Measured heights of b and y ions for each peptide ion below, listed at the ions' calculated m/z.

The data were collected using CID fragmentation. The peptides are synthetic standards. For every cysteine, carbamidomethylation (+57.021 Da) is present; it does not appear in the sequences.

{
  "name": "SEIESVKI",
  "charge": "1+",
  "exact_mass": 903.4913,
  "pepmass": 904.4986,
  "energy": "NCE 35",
  "mz": [260.197,330.166,359.265,446.297,459.209,546.241,575.340,645.309,688.424,773.404,817.467],
  "intensity": [15,50,16,52,40,34,38,64,100,22,2],
  "assignment": ["y2","b3","y3","y4","b4","b5","y5","b6","y6","b7","y7"]
}

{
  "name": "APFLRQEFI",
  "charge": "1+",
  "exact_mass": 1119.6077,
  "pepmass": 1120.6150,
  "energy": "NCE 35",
  "mz": [316.166,429.250,536.271,585.351,692.373,713.409,805.457,842.452,952.525,989.520,1049.578],
  "intensity": [1,6,1,47,13,14,12,100,23,54,4],
  "assignment": ["b3","b4","y4","b5","y5","b6","y6","b7","y7","b8","y8"]
}

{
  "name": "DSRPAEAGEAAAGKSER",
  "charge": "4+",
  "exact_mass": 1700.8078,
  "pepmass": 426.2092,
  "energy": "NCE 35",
  "mz": [173.768,175.119,180.087,192.775,196.100,203.066,216.454,228.614,240.133,260.148,264.132,288.659,304.162,306.826,324.177,325.833,328.654,349.512,359.167,359.696,364.172,391.194,392.527,392.683,395.214,416.206,448.557,456.220,457.204,459.736,466.892,488.246,492.723,500.590,509.906,519.289,523.765,527.257,528.241,529.601,563.760,576.310,588.286,592.271,623.805,647.347,656.300,656.318,672.331,699.834,718.384,727.337,750.382,764.355,784.358,789.421,793.898,913.401,975.485,984.438,1055.475,1183.534],
  "intensity": [1,8,1,1,1,6,1,1,1,1,5,2,1,2,4,13,39,63,15,15,61,8,20,20,42,8,12,2,10,23,1,100,13,50,7,3,76,16,5,13,1,2,11,1,2,1,23,23,1,1,1,5,1,1,1,1,1,1,1,1,1,1],
  "assignment": ["y4+++","y1","b3++","y5+++","y3++","b2","y6+++","b4++","y7+++","y4++","b5++","y5++","y2","y9+++","y6++","y10+++","b6++","y11+++","b3","y7++","b7++","y3","y12+++","b8++","y8++","y13+++","y14+++","b4","b9++","y9++","b15+++","y10++","b10++","y15+++","b16+++","y4","y11++","b5","b11++","y16+++","b12++","y5","y12++","b13++","y13++","y6","b6","b14++","y14++","b15++","y7","b7","y15++","b16++","b8","y8","y16++","b9","y10","b10","b11","b13"]
}

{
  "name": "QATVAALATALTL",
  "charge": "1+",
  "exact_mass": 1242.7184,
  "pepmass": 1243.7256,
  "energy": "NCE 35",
  "mz": [518.318,542.293,589.356,655.377,702.440,726.414,773.477,827.462,844.514,898.499,943.582,1011.583,1044.630,1112.631],
  "intensity": [1,1,1,3,1,10,1,10,1,35,1,70,1,100],
  "assignment": ["y5","b6","y6","b7","y7","b8","y8","b9","y9","b10","y10","b11","y11","b12"]
}

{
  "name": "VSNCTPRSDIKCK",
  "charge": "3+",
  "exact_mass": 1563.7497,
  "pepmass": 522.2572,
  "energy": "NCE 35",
  "mz": [147.113,187.108,218.123,274.665,301.151,307.143,332.178,408.195,435.238,451.711,461.181,502.271,509.225,548.323,552.795,562.229,565.767,629.814,632.810,659.282,663.349,689.832,709.829,733.348,750.381,815.383,902.415,906.483,1003.535,1017.442,1104.583,1130.526,1258.621],
  "intensity": [1,5,1,3,1,1,1,1,1,1,2,7,2,3,5,1,1,1,19,1,1,100,2,97,1,1,1,1,1,1,1,1,1],
  "assignment": ["y1","b2","y3++","y4++","b3","y2","y5++","b7++","y3","b8++","b4","y8++","b9++","y4","y9++","b5","b10++","b11++","y10++","b6","y5","y11++","b12++","y12++","y6","b7","b8","y7","y8","b9","y9","b10","b11"]
}

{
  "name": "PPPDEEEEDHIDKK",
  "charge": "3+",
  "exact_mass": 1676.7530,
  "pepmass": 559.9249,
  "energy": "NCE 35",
  "mz": [195.113,252.163,275.208,292.166,320.692,378.206,390.235,407.193,442.727,503.319,507.249,536.235,571.770,588.228,636.291,640.378,644.770,665.278,693.805,702.284,742.331,755.405,766.331,790.857,794.320,884.447,923.363,1013.490,1038.390,1142.532,1175.449,1271.575,1288.533,1386.602,1403.560],
  "intensity": [2,1,15,1,5,3,1,3,3,1,4,1,1,7,3,2,4,3,5,100,36,1,14,28,2,1,2,1,5,1,1,1,1,1,1],
  "assignment": ["b2","y4++","y2","b3","y5++","y6++","y3","b4","y7++","y4","y8++","b5","y9++","b10++","y10++","y5","b11++","b6","y11++","b12++","y12++","y6","b13++","y13++","b7","y7","b8","y8","b9","y9","b10","y10","b11","y11","b12"]
}

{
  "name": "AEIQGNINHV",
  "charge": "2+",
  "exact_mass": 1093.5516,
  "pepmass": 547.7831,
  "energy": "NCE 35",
  "mz": [201.087,255.145,314.171,327.172,369.188,391.201,442.230,447.743,482.272,489.244,499.251,512.265,596.315,613.294,653.337,726.378,781.395,840.421,894.479,977.480,1023.522],
  "intensity": [18,3,17,1,18,5,15,100,12,16,5,4,14,4,73,8,38,2,21,1,1],
  "assignment": ["b2","y2","b3","y6++","y3","y7++","b4","y8++","y4","b9++","b5","y9++","y5","b6","y6","b7","y7","b8","y8","b9","y9"]
}

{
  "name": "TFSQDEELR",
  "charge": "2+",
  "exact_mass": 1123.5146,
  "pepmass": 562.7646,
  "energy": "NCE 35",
  "mz": [175.119,249.123,288.203,331.161,336.155,395.190,417.246,438.707,464.214,512.241,546.288,579.241,661.315,708.284,789.374,837.326,876.406,950.410,1023.474],
  "intensity": [1,20,5,1,2,1,3,12,2,3,7,3,12,1,8,2,100,2,1],
  "assignment": ["y1","b2","y2","y5++","b3","y6++","y3","y7++","b4","y8++","y4","b5","y5","b6","y6","b7","y7","b8","y8"]
}

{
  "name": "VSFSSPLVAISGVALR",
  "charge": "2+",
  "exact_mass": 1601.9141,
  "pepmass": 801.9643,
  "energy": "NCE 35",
  "mz": [288.203,334.176,359.240,421.208,443.279,458.309,508.240,515.330,548.348,591.864,602.362,605.293,635.380,708.914,715.446,718.377,752.430,786.483,817.445,885.552,888.483,998.636,1001.567,1088.599,1095.688,1145.620,1182.720,1244.688,1269.753,1315.726,1416.821,1428.810,1503.853],
  "intensity": [3,1,10,3,1,3,5,29,4,2,39,1,2,13,28,5,3,56,6,16,7,3,11,9,100,3,14,5,9,3,1,2,1],
  "assignment": ["y2","b3","y3","b4","y9++","y4","b5","y5","y11++","y12++","y6","b6","y13++","y14++","y7","b7","y15++","y8","b8","y9","b9","y10","b10","b11","y11","b12","y12","b13","y13","b14","y14","b15","y15"]
}